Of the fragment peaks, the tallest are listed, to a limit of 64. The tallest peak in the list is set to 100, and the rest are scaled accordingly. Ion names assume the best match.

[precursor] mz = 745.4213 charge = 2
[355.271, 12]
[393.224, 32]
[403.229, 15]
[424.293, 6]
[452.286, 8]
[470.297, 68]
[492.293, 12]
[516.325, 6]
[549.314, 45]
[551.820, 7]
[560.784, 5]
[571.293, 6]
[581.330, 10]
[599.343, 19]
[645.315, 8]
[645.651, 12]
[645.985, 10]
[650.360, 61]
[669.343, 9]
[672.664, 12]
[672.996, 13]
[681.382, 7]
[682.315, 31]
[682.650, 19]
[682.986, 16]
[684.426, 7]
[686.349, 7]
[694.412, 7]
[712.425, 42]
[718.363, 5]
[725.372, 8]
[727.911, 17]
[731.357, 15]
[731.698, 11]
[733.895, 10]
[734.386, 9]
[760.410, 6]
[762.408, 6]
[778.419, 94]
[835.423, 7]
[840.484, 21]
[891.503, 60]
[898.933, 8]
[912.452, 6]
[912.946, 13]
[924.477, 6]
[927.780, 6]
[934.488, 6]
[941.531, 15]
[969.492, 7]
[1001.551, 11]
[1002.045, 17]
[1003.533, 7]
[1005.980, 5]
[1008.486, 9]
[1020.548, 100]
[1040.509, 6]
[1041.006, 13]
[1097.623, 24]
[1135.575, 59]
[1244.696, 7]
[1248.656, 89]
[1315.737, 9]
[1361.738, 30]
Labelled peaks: 1020.548 [y9], 778.419 [y7], 1248.656 [y11], 470.297 [b4], 650.360 [y6], 891.503 [y8], 1135.575 [y10], 549.314 [y5], 712.425 [b6], 393.224 [y3], 1361.738 [y12], 1097.623 [b10], 840.484 [b7], 599.343 [b5], 941.531 [b8], 355.271 [b3], 492.293 [y4], 581.330 [b5-H2O], 1315.737 [b12], 452.286 [b4-H2O], 1244.696 [b11], 694.412 [b6-H2O], 681.382 [y12++], 684.426 [a6], 1003.533 [y9-NH3], 760.410 [y7-H2O]
Hits: {"KILDEIQTGVFAR": "99%"}
Precursor mass error: -1.3 ppm; Backbone bonds with an ion: 12 of 12; Precursor neutral mass: 1488.828 Da; Order taken from the database: none

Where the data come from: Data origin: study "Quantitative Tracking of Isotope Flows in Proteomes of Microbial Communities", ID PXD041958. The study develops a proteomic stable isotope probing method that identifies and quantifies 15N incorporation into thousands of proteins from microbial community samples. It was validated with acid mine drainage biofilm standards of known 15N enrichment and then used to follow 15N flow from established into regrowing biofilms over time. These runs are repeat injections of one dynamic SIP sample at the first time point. Sample conditions: organism: acid mine drainage microbial community; material: biofilm; time: time point 0; setting: laboratory bioreactor, 40 °C, aerobic. Proteolytic enzyme: trypsin. Measured on LTQ Orbitrap Velos (CID).